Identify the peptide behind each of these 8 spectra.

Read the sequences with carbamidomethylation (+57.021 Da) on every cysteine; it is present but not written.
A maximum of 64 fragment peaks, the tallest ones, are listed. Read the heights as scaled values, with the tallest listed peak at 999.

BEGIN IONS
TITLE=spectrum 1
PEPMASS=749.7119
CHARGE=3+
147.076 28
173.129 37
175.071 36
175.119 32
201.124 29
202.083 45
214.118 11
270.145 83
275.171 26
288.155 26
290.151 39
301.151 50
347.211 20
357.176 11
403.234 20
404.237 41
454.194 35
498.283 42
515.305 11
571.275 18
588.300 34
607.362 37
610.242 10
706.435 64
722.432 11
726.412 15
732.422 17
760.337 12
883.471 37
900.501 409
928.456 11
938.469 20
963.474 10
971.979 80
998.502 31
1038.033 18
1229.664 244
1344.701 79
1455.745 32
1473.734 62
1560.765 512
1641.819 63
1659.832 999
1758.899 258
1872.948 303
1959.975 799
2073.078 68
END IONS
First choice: SSISNVVSEDTLDGTNLPSRR, probability 99%
Matched peaks:
- y1, 175.119
- y4, 515.305
- y8, 900.501
- y11, 1229.664
- y12, 1344.701
- y13, 1473.734
- y14, 1560.765
- y15, 1659.832
- y16, 1758.899
- y17, 1872.948
- y18, 1959.975
- y19, 2073.078
- b2, 175.071
- b3, 288.155
- b6, 588.300
- y4-NH3, 498.283
- y8-NH3, 883.471
- y9-NH3, 998.502
- y15-H2O, 1641.819
- y17-NH3(2+), 928.456
- y18-NH3(2+), 971.979
- b3-H2O, 270.145
- b4-H2O, 357.176
- b6-NH3, 571.275
- a2, 147.076
- internal SI-CO, 173.129
- internal SI, 201.124
- internal SN, 202.083
- internal NV, 214.118
- internal SNV, 301.151

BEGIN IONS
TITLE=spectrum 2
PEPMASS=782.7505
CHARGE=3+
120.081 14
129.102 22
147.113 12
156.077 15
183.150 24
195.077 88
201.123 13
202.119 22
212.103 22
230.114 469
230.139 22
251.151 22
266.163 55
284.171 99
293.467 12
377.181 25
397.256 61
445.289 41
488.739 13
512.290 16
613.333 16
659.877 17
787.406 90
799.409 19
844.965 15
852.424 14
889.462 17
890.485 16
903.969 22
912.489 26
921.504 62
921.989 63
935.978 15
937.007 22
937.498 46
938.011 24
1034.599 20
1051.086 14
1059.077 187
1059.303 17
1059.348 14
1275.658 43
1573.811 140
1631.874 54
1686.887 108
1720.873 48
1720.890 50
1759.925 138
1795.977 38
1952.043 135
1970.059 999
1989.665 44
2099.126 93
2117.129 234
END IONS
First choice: TQFPIQTVRPELHWTDLHK, probability 99%
Matched peaks:
- y1, 147.113
- y2, 284.171
- y3, 397.256
- y4, 512.290
- y5, 613.333
- y6, 799.409
- y10, 1275.658
- y13, 1631.874
- y14, 1759.925
- y15(2+), 937.007
- y16, 1970.059
- y17, 2117.129
- y17(2+), 1059.077
- b2, 230.114
- b3, 377.181
- y1-H2O, 129.102
- y2-H2O, 266.163
- y16-H2O, 1952.043
- y17-H2O, 2099.126
- b2-H2O, 212.103
- a2, 202.119
- internal TV, 201.123
- internal LH, 251.151
- imm. F, 120.081

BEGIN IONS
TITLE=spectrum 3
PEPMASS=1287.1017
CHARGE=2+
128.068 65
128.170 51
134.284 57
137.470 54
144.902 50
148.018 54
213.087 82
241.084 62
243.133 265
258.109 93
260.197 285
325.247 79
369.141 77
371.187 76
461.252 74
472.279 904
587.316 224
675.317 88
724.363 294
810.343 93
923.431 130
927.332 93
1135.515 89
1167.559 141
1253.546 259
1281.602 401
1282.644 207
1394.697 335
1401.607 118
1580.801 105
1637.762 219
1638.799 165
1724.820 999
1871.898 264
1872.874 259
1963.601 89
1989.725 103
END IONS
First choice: LEEQMAFSGWINSNLEHDPDLK, probability 99%
Matched peaks:
- y2, 260.197
- y4, 472.279
- y6, 724.363
- y10, 1167.559
- y11, 1281.602
- y12, 1394.697
- y14, 1637.762
- y15, 1724.820
- y16, 1871.898
- b2, 243.133
- internal DP, 213.087
- internal EQ, 258.109

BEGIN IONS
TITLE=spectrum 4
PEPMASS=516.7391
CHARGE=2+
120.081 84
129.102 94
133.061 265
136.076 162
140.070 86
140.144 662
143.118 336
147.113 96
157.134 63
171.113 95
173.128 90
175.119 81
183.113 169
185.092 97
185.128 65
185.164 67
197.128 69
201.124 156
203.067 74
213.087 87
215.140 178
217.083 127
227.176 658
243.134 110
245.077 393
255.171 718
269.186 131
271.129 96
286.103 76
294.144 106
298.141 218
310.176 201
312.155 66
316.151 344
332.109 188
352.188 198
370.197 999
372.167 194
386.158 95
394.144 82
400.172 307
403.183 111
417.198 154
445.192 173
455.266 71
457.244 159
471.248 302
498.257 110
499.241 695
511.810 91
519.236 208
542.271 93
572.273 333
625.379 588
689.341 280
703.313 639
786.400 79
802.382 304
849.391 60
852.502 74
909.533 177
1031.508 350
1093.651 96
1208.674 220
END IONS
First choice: ETVMDFYK, probability 99%
Matched peaks:
- y1, 147.113
- y2, 310.176
- y3, 457.244
- y4, 572.273
- y5, 703.313
- y6, 802.382
- y1-H2O, 129.102
- b2-H2O, 213.087
- b3-H2O, 312.155
- imm. F, 120.081
- imm. Y, 136.076

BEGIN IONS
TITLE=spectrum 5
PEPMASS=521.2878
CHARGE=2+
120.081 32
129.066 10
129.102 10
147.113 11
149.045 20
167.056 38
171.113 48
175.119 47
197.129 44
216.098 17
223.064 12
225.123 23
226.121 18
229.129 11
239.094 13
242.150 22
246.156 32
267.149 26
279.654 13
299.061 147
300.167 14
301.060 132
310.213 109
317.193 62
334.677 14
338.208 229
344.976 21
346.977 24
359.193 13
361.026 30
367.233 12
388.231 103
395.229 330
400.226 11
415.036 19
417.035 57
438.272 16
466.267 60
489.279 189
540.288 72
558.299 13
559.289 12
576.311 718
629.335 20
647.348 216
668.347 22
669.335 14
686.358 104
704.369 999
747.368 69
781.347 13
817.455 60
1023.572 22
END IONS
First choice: [Gln->pyro-Glu]-QLIGASTAAAR, probability 99%
Matched peaks:
- y1, 175.119
- y2, 246.156
- y3, 317.193
- y4, 388.231
- y5, 489.279
- y6, 576.311
- y7, 647.348
- y8, 704.369
- y9, 817.455
- b2, 225.123
- b3, 338.208
- b4, 395.229
- b5, 466.267
- y2-NH3, 229.129
- y3-NH3, 300.167
- y6-H2O, 558.299
- y6-NH3, 559.289
- y6-H2O(2+), 279.654
- y7-H2O, 629.335
- y8-H2O, 686.358
- y9-H2O(2+), 400.226
- a2, 197.129
- a3, 310.213
- a4, 367.233
- a5, 438.272
- internal GA, 129.066
- internal IG, 171.113
- internal GAS, 216.098
- internal IGA, 242.150

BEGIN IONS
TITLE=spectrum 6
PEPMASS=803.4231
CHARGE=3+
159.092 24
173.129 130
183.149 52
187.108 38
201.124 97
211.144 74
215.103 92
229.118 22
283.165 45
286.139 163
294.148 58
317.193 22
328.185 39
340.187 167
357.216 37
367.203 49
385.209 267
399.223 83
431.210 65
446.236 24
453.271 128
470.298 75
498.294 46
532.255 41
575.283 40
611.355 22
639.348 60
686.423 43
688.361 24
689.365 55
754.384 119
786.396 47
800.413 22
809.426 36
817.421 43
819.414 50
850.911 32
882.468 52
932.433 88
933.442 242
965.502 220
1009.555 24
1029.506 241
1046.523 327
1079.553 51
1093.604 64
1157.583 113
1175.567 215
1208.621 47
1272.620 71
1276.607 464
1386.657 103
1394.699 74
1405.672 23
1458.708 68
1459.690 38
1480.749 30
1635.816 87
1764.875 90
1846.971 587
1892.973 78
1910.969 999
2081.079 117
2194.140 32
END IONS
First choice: VDLGIPLELWDKPSAEITHM[Oxidation]K, probability 99%
Matched peaks:
- y2, 294.148
- y3, 431.210
- y4, 532.255
- y8, 932.433
- y9, 1029.506
- y10, 1157.583
- y11, 1272.620
- y12, 1458.708
- y13(2+), 786.396
- y14(2+), 850.911
- y16, 1910.969
- y18, 2081.079
- y19, 2194.140
- b2, 215.103
- b3, 328.185
- b4, 385.209
- b5, 498.294
- b16(2+), 882.468
- y9-CH4SO, 965.502
- y10-CH4SO, 1093.604
- y11-CH4SO, 1208.621
- y12-CH4SO, 1394.699
- y16-CH4SO, 1846.971
- y16-H2O, 1892.973
- b4-H2O, 367.203
- b15-NH3(2+), 809.426
- a2, 187.108
- a4, 357.216
- a5, 470.298
- internal DLG, 286.139
- internal PLE, 340.187
- internal DLGI, 399.223
- internal IPLE, 453.271
- internal PLELW, 639.348
- imm. W, 159.092

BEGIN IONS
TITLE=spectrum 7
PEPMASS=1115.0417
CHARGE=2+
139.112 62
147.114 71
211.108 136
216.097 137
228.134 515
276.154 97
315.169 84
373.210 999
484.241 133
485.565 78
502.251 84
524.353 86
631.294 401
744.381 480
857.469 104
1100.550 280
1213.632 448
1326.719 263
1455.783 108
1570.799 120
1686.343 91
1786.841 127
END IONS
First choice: VQSQSEDEILNEIIEEPEK, probability 99%
Matched peaks:
- y1, 147.114
- y2, 276.154
- y3, 373.210
- y4, 502.251
- y5, 631.294
- y6, 744.381
- y7, 857.469
- y9, 1100.550
- y10, 1213.632
- y11, 1326.719
- y12, 1455.783
- y13, 1570.799
- y15, 1786.841
- b2, 228.134
- b3, 315.169
- y4-H2O, 484.241
- b2-NH3, 211.108
- internal QS, 216.097

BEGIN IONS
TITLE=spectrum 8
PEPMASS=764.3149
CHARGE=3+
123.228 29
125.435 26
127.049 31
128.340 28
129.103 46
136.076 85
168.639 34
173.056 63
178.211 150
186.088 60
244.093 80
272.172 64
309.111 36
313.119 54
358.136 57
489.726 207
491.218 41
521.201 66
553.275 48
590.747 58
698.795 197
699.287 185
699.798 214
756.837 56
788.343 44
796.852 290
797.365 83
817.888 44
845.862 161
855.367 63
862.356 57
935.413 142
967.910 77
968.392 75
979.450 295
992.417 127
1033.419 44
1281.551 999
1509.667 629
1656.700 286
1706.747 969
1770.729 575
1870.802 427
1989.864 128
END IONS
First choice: GDANYNM[Oxidation]LDTSDVCCMRPR, probability 99%
Matched peaks:
- y2, 272.172
- y7(2+), 489.726
- y10, 1281.551
- y11(2+), 698.795
- y12, 1509.667
- y13, 1656.700
- y14, 1770.729
- b2, 173.056
- b3, 244.093
- b4, 358.136
- b5, 521.201
- y6-NH3, 862.356
- y14-CH4SO, 1706.747
- internal AN, 186.088
- imm. Y, 136.076

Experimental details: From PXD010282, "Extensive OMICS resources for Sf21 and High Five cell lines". Organisms in this study: Spodoptera frugiperda and Trichoplusia ni. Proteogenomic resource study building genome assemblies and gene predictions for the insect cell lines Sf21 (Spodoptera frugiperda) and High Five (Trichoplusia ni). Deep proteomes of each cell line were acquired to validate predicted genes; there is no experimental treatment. The proteins were cleaved with trypsin. The peak lists were processed by MaxQuant, which moves fragments of known charge to their 1+ m/z.